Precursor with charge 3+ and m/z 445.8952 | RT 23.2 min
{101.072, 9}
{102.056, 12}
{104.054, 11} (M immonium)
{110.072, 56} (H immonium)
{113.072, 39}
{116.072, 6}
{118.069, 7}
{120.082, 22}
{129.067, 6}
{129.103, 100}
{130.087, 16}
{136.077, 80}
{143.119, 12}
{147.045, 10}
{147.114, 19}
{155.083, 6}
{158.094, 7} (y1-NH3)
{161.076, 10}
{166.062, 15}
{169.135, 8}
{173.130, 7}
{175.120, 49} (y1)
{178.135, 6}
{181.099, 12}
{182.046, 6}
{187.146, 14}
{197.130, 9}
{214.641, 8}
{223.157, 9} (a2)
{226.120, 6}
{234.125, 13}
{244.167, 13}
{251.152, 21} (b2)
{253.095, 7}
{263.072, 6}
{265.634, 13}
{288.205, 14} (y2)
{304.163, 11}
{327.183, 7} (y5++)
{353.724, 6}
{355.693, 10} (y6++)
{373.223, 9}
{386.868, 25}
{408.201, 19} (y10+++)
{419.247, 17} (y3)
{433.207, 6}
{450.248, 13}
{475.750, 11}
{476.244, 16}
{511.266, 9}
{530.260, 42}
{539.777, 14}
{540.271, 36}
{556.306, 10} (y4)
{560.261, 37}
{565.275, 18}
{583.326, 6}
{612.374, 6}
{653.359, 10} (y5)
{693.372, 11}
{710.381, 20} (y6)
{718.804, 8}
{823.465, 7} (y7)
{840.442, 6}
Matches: {"LHDM(ox)LGPHMLR": "almost certain, 99%"}
Mods: oxidation on M4 | Theoretical neutral mass: 1334.6587 Da | Precursor error: +3.8 ppm | Cleavages seen: 9 of 10 | Taxon: Homo sapiens | Order not shown by the fragments: D3-M4

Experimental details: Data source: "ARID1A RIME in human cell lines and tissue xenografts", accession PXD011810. Species of origin: Homo sapiens. Peptides were generated by digestion with trypsin. MS2 fragmentation method: HCD.